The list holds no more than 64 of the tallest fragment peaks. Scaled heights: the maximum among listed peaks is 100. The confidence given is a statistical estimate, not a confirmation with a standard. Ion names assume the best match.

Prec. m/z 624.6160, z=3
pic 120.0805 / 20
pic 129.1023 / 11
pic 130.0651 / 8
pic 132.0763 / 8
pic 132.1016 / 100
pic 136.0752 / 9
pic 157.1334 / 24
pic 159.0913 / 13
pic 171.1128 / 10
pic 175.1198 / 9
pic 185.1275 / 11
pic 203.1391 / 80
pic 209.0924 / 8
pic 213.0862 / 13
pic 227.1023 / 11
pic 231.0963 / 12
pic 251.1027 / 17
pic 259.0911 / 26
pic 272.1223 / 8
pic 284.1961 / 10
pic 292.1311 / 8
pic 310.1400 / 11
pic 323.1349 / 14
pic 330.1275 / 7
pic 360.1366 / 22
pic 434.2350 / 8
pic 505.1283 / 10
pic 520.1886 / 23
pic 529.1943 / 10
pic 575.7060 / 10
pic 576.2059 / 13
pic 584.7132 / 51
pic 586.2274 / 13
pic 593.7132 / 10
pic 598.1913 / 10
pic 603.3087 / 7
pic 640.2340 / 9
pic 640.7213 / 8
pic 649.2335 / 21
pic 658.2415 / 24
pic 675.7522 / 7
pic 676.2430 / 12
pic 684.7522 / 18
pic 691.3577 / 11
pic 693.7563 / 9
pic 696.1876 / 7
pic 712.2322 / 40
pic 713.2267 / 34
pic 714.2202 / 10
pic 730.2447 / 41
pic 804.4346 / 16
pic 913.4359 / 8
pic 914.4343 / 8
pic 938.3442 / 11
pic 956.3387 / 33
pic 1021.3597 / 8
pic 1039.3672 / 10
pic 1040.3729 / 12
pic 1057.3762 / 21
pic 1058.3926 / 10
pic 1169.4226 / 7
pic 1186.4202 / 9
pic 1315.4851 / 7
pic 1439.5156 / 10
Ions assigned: 132.1016 = y1 +I, 203.1391 = y2 +A, 730.2447 = b6, 956.3387 = b8 +PE, 1057.3762 = b9 +T, 1186.4202 = b10 +E, 1315.4851 = b11 +E, 185.1275 = y2-H2O, 284.1961 = y3-H2O, 209.0924 = b2-NH3, 323.1349 = b3-NH3, 598.1913 = b5-NH3, 712.2322 = b6-H2O, 713.2267 = b6-NH3, 1039.3672 = b9-H2O, 1040.3729 = b9-NH3, 1439.5156 = b13-H2O, 171.1128 = int. VA, 213.0862 = int. DP, 227.1023 = int. PE, 231.0963 = int. ET, 259.0911 = int. EE, 272.1223 = int. EAA, 330.1275 = int. EEA, 360.1366 = int. ETE
First choice: QPNC(+57.02)DDPETEEAALVAI
Certainty: probable
PTMs: carbamidomethylation on C4; Molecular formula: C77H122N20O32S; Error: +0.4 ppm; Intensity explained: 53%; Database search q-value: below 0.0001; Precursor neutral mass: 1870.826 Da

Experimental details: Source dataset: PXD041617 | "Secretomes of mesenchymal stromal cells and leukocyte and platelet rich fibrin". Material from Homo sapiens was analysed. Recorded for this sample: material: L-PRF conditioned medium; extract: conditioned medium, 3 kDa ultrafiltration. Protease used: trypsin. Mass spectrometer LTQ Orbitrap Elite, fragmentation HCD.